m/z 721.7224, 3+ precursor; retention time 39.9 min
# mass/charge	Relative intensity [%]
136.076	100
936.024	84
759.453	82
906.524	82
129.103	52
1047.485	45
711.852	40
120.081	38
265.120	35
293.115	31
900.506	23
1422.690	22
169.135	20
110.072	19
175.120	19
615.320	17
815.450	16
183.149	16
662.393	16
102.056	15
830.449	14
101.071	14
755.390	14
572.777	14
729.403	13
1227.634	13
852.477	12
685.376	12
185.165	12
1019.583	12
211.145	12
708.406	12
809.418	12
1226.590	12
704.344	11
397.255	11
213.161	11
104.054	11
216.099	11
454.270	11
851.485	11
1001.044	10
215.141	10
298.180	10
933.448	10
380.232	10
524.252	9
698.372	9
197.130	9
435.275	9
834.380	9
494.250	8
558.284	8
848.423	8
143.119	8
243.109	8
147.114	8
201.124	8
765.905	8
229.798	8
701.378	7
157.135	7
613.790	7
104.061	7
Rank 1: YEAGLGRGENPIFPNIIFR, probability 99%
Mods: none | Chemical formula: C100H151N27O27 | Precursor error: +8.4 ppm | Matched intensity: 54% | Bonds covered: 11 of 18 | Observed mass: 2162.145 Da | Termini: one end was not made by the enzyme
Ions assigned: 102.056 (imm E) | 120.081 (imm F) | 136.076 (imm Y) | 175.120 (y1) | 183.149 (internal-PI-CO) | 211.145 (internal-PI) | 265.120 (a2) | 293.115 (b2) | 380.232 (y6²⁺) | 435.275 (y3) | 524.252 (b10²⁺) | 572.777 (b11²⁺) | 662.393 (y5) | 759.453 (y6) | 815.450 (y14²⁺) | 900.506 (y16²⁺) | 906.524 (y7) | 933.448 (b9) | 936.024 (y17²⁺) | 1047.485 (b10)

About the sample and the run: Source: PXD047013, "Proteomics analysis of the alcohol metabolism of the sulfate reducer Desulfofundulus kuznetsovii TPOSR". The biological source of the sample is Desulfofundulus sp. TPOSR. The sample: strain: TPOSR (DSM 110707); genome: GCF_011393055.1; material: cells; treatment: lactate (20 mM) as electron donor; time: mid-exponential phase. Proteins were subjected to digestion with trypsin. Spectra were recorded on Orbitrap Exploris 480 using HCD fragmentation.